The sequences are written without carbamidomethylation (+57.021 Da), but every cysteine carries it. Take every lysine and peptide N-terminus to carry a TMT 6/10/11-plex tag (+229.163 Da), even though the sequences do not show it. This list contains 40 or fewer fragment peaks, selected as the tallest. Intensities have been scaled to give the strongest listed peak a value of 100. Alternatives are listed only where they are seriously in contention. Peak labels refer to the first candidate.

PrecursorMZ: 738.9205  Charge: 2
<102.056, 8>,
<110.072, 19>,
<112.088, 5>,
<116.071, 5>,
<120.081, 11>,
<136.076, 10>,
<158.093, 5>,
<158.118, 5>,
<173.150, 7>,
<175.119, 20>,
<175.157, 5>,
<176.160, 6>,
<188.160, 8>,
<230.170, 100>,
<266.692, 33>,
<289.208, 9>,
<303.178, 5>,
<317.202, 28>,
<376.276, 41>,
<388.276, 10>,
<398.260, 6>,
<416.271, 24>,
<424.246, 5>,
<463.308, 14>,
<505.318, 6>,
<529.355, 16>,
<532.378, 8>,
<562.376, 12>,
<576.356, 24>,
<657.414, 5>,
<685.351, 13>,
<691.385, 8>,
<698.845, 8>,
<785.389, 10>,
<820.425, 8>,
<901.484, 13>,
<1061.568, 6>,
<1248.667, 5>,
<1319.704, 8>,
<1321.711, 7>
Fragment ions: 376.28 [y1]; 505.32 [y2]; 576.36 [y3]; 691.39 [y4]; 820.43 [y5]; 1061.57 [y7]; 317.20 [b1]; 416.27 [b2]; 529.36 [b3]; 657.41 [b4]; 901.48 [b6]; 398.26 [b2-H2O]; 289.21 [a1]; 388.28 [a2]; 102.06 [immonium E]; 230.17 [intact tag]
Candidate: SVLQEDAEK (secure, 99%)
PTMs: only the fixed ones
Precursor error: +1.8 ppm
Share of listed intensity explained: 57%
Bonds covered: 8 of 8
Species: Mus musculus
Order not fixed by the main ion series: none

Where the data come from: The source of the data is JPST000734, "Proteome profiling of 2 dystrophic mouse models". The biological source of the sample is Mus musculus. Sample details: strain: C57BL/6 background; material: tibialis anterior muscle; health: mixed: healthy and Duchenne muscular dystrophy models; time: 16 weeks of age; multiplexed genotypes: wild type, mdx, mdx52 (3 mice each); fraction: IEF fraction 32. Proteins were subjected to digestion with trypsin. The measurements used Q Exactive as the mass spectrometer and HCD for fragmentation.